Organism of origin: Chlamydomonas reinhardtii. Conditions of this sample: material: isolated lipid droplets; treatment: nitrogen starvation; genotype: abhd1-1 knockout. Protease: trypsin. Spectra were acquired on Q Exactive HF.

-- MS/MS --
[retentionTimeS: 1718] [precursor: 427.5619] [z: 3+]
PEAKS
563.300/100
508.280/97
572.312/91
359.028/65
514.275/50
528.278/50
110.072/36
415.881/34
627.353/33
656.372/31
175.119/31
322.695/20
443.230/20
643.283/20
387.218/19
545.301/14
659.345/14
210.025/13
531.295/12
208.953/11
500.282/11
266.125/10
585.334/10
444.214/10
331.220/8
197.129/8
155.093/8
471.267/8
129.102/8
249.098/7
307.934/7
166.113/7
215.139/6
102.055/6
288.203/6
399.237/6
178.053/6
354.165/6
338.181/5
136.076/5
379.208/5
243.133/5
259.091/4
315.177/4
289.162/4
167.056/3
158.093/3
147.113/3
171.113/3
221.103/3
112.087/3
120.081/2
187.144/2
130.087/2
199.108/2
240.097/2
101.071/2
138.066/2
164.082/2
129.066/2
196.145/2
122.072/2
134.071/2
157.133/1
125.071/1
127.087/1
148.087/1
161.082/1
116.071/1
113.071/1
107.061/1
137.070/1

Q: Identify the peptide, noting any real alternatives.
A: HQLEELAERR - confident

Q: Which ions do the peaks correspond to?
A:
- 563.300: y9-H2O²⁺
- 508.280: y8²⁺
- 572.312: y9²⁺
- 514.275: y4-NH3
- 110.072: H immonium
- 627.353: y5-NH3
- 175.119: y1
- 322.695: y5²⁺
- 387.218: y6²⁺
- 531.295: y4
- 266.125: b2
- 331.220: y2
- 249.098: b2-NH3
- 166.113: y2²⁺
- 215.139: int. LE-CO
- 102.055: E immonium
- 379.208: b3
- 243.133: int. LE
- 259.091: int. EE
- 158.093: y1-NH3
- 112.087: R-NH3 immonium
- 101.071: Q immonium

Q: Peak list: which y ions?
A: y1, y2, y4, y5, y6, y8 and y9.